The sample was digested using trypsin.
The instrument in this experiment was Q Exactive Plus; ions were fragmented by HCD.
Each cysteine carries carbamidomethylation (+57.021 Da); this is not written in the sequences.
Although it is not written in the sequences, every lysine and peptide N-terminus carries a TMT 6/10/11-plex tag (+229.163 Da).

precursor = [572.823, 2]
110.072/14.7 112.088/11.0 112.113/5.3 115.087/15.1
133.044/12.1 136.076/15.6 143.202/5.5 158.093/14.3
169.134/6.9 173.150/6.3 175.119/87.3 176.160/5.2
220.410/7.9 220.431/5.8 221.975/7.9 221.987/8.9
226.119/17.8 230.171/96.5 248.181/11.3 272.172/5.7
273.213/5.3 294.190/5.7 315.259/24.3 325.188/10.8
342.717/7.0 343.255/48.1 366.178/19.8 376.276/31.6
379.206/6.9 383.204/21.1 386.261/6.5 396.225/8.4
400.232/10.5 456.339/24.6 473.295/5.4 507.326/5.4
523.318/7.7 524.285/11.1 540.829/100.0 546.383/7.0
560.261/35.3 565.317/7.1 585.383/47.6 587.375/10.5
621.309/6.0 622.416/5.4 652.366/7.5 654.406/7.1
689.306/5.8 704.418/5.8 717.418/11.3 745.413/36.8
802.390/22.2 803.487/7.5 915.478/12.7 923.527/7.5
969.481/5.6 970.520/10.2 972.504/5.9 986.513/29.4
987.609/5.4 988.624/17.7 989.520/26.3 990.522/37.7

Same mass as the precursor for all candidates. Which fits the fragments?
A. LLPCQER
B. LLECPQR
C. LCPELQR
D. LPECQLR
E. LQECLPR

Option B: LLECPQR.

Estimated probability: 95%
Peak labels: 112.09 imm. R-NH3 | 133.04 imm. C(cam) | 158.09 y1-NH3 | 175.12 y1 | 230.17 intact tag | 315.26 a1 | 343.26 b1 | 383.20 y3-NH3 | 400.23 y3 | 456.34 b2 | 560.26 y4 | 585.38 b3 | 689.31 y5 | 717.42 a4 | 745.41 b4 | 802.39 y6 | 970.52 b6